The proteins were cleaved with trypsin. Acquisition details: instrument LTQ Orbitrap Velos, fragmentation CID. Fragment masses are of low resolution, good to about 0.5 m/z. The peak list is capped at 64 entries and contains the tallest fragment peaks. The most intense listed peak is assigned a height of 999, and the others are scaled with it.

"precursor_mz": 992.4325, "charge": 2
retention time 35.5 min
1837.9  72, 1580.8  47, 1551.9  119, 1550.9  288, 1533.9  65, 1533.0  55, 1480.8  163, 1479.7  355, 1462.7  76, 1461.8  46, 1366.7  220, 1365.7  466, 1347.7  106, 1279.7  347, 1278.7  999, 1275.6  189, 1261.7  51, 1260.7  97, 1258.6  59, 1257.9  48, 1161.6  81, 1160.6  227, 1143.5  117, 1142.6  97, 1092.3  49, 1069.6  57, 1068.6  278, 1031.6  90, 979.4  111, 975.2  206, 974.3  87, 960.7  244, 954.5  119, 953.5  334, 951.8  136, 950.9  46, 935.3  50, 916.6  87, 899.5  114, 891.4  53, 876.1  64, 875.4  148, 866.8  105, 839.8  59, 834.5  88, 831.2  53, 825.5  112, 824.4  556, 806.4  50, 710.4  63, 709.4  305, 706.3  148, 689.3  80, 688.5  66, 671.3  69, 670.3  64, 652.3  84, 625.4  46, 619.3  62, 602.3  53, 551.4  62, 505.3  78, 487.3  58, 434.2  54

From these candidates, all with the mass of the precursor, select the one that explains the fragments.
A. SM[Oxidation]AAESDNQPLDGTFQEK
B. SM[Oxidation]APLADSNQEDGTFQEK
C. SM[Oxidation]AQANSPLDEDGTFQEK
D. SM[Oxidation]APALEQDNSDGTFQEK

Option C.

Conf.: 99%
Ions assigned: 434.2 -> b_4 | 487.3 -> b_5-18 | 505.3 -> b_5 | 551.4 -> y_4 | 602.3 -> b_6-17 | 619.3 -> b_6 | 652.3 -> y_5 | 688.5 -> b_7-18 | 689.3 -> b_7-17 | 706.3 -> b_7 | 709.4 -> y_6 | 710.4 -> y_6 13C | 824.4 -> y_7 | 825.5 -> y_7 13C | 875.4 -> y_16^2+ | 899.5 -> b_9-17 | 916.6 -> b_9 | 953.5 -> y_8 | 954.5 -> y_8 13C | 1031.6 -> b_10 | 1068.6 -> y_9 | 1069.6 -> y_9 13C | 1142.6 -> b_11-18 | 1143.5 -> b_11-17 | 1160.6 -> b_11 | 1161.6 -> b_11 13C | 1258.6 -> b_12-17 | 1260.7 -> y_11-18 | 1275.6 -> b_12 | 1278.7 -> y_11 | 1279.7 -> y_11 13C | 1347.7 -> y_12-18 | 1365.7 -> y_12 | 1366.7 -> y_12 13C | 1461.8 -> y_13-18 | 1462.7 -> y_13-17 | 1479.7 -> y_13 | 1480.8 -> y_13 13C | 1533.9 -> y_14-17 | 1550.9 -> y_14 | 1551.9 -> y_14 13C | 1580.8 -> b_15 | 1837.9 -> b_17